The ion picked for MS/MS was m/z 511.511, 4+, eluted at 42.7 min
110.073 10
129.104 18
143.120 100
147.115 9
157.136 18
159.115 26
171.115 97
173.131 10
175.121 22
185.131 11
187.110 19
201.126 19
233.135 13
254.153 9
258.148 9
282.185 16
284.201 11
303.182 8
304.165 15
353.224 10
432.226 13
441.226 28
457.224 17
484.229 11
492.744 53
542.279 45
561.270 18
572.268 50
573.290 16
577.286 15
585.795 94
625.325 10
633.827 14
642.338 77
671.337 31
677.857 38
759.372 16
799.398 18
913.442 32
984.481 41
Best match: M(ox)IEFEKPNIHNIEEGAR
Conf.: 90%
Alternatives: none found
Mods: oxidation on M1
Formula: C88H139N25O29S
Calculated monoisotopic mass: 2041.9891 Da
Bonds covered: 5 of 16
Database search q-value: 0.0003
From protein: DNA-directed RNA polymerase subunit alpha (rpoA, A0AB35G077)
Protein positions: 1-17
Organism: Leuconostoc gelidum
Measured neutral mass: 2042.015 Da
Residues whose order the peaks leave open: M1-K6, P7-I12, G15-A16
Interpreted peaks:
m/z 110.073: imm(H)
m/z 175.121: y1
m/z 233.135: a2
m/z 303.182: y3
m/z 432.226: y4
m/z 561.270: y5
m/z 625.325: y11(2+)

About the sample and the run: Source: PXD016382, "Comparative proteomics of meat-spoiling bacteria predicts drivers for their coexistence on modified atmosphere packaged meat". Recorded for this sample: material: bacterial cells; medium: meat simulation medium; time: exponential growth phase. Enzyme used for proteolysis: trypsin. The instrument was Q Exactive HF-X, and the fragmentation method was HCD.